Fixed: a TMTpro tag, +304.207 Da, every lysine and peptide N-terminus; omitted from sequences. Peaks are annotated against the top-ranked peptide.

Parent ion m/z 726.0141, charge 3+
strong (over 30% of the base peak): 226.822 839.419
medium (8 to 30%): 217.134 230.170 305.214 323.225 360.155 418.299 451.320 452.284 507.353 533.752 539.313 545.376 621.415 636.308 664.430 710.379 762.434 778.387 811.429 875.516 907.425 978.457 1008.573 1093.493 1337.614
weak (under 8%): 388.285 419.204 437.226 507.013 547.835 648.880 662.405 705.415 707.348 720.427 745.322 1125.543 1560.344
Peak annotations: intact tag = 305.214 | internal PFD = 360.155 | y3-NH3+ = 419.204 | b1+ = 452.284 | b2+ = 539.313 | y5+ = 636.308 | y6+ = 707.348 | b4+ = 710.379 | y7+ = 778.387 | a5+ = 811.429 | b5+ = 839.419 | y8+ = 907.425 | y9+ = 978.457 | y10+ = 1093.493 | y12+ = 1337.614
Sequence: FSNGEPFDAEAAAENFR, 99%
Formula: C90[13C]7H139N23[15N]2O32
Intensity explained: 40%
Bonds covered: 10 of 16
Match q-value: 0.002

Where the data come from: enzyme=trypsin. Instrument for these spectra: Orbitrap Fusion Lumos.